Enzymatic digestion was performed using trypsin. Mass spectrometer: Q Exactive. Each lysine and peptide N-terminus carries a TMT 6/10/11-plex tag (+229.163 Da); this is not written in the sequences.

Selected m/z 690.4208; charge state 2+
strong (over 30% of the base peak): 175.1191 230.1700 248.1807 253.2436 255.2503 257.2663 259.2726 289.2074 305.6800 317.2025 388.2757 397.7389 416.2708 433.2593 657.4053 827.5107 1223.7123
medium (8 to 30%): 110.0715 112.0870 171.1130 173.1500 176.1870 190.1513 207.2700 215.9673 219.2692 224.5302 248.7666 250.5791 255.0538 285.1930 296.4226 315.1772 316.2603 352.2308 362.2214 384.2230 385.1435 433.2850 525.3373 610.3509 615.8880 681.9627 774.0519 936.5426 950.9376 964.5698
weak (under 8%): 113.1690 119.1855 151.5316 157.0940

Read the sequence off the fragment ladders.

The precursor m/z of 690.4208 at charge 2+ translates to a neutral mass of 1378.827 Da.

Reading the y ions from the C-terminus, with water plus a proton (19.018) as the start:
y1 175.1191: +156.1013 = R
y 657.4053: +482.2862 = a gap (residues unknown)
y 827.5107: +170.1054 = maybe A + V, or G + L/I; order not shown
y 964.5698: +137.0591 = H
Gap from the last y ion to MH+: 415.26 = maybe S + V, after taking off the terminal +229.16; order not shown

b series read N-terminus first; origin at a proton (1.007):
b1 317.2025: +316.1952 = S with the terminal +229.16
b2 416.2708: +99.0683 = V
b4 610.3509: +194.0801 = maybe G + H; order not shown
b 936.5426: +326.1917 = a gap (residues unknown)

From b 610.3509, y 827.5107 and the neutral mass: 57.02 = G
From b 610.3509, y 657.4053 and the neutral mass: 113.09 = L/I
From b 936.5426, y 657.4053 and the neutral mass: 213.11 = maybe G + R, or N + V; order not shown
From b 936.5426, y 175.1191 and the neutral mass: 269.18 = maybe L/I + R; order not shown

Reading, N- to C-terminus: SVHGL(213.11 Da)(269.18 Da)R (unresolved stretches are given as masses). L = Leu or Ile.

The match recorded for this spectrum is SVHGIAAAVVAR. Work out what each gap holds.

213.11 Da is AAA, whose residues add up to 213.111.
269.18 Da is VVA, whose residues add up to 269.174.
Total: 1378.825 Da calculated, 1378.827 Da from the precursor.

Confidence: near certain, 99%
Identified fragments: 110.0715 -> imm H, 112.0870 -> imm R-NH3, 171.1130 -> internal GI, 175.1191 -> y1, 230.1700 -> intact tag, 289.2074 -> a1, 317.2025 -> b1, 388.2757 -> a2, 397.7389 -> b6++, 416.2708 -> b2, 433.2593 -> b7++, 525.3373 -> a3, 610.3509 -> b4, 657.4053 -> y7, 827.5107 -> y9, 936.5426 -> b8, 964.5698 -> y10